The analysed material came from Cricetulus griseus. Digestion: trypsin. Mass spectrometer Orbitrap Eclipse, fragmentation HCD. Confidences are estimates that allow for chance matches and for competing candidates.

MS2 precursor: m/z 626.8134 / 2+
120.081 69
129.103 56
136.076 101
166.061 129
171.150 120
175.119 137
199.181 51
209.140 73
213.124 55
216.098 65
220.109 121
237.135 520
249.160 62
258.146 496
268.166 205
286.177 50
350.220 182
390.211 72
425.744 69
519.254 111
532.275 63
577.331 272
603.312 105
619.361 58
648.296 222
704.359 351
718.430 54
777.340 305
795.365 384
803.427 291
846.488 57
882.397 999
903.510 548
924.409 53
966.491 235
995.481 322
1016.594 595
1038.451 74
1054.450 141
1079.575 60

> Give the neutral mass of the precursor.
1251.612 Da, which is the difference m/z − 1.00728 multiplied by 2.

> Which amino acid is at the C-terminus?
The residue is arginine (R).

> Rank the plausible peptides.
- SGLLSFEESQR | high, 99%

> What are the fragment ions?
882.397 (y7), 258.146 (b3), 795.365 (y6), 995.481 (y8), 648.296 (y5), 175.119 (y1), 519.254 (y4), 390.211 (y3), 120.081 (imm(F))
Probably co-isolated: ATLYVTAIEDR, charge 2, m/z 626.33; its peaks: 286.177 (b3), 532.275 (y4), 603.312 (y5), 704.359 (y6), 803.427 (y7), 966.491 (y8), 1079.575 (y9)